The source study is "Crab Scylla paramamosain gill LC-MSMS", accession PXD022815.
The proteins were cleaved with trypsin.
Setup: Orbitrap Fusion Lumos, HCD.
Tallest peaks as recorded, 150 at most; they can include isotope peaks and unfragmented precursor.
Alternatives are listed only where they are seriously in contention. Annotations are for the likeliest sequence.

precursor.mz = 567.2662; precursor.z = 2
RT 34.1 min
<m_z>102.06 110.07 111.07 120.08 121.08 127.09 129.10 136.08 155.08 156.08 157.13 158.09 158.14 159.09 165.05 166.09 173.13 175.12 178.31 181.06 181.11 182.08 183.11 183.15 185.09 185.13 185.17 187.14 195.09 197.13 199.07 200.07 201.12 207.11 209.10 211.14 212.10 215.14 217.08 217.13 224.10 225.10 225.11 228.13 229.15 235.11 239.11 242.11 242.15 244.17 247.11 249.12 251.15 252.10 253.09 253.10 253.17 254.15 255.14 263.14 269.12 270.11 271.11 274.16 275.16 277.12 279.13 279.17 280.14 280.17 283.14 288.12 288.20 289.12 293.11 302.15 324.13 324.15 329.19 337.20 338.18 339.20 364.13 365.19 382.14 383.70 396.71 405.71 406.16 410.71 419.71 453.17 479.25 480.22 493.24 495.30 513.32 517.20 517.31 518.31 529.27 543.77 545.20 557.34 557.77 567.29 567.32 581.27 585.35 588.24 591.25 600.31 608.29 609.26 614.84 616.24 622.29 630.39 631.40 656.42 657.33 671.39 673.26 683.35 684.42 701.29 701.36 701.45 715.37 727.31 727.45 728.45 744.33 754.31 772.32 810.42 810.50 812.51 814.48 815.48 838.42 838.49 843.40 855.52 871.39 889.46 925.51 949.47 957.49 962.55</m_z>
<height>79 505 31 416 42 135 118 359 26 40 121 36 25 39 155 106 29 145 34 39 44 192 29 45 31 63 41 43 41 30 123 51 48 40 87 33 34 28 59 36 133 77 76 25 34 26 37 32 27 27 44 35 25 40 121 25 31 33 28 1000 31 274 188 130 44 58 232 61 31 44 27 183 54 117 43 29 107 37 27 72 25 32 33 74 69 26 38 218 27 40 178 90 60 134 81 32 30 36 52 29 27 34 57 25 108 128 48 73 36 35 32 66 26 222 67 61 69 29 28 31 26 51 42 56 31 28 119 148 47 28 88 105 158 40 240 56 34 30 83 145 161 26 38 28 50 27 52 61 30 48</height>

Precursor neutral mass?
Multiplying (m/z − 1.00728) by 2 gives a neutral mass of 1132.518 Da.

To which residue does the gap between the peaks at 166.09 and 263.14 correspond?
The spacing comes out at 97.05. That corresponds to proline (P), residue mass 97.05.

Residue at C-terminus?
Phenylalanine (F)

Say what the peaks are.
166.09 [y1 +F], 263.14 [y2 +P], 228.13 [b3 +GVA], 365.19 [b4 +H], 480.22 [b5 +D], 609.26 [b6 +E], 772.32 [b7 +Y], 871.39 [b8 +V], 591.25 [b6-H2O], 754.31 [b7-H2O], 129.10 [a2], 337.20 [a4], 581.27 [a6], 744.33 [a7], 843.40 [a8], 324.13 [internal AHD], 364.13 [internal HDE-H2O], 382.14 [internal HDE], 453.17 [internal AHDE], 545.20 [internal HDEY], 102.06 [imm E], 110.07 [imm H], 120.08 [imm F], 136.08 [imm Y], 111.07 [imm H isotope], 121.08 [imm F isotope]

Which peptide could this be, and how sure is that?
GVAHDEYVPF
Match probability: 0.99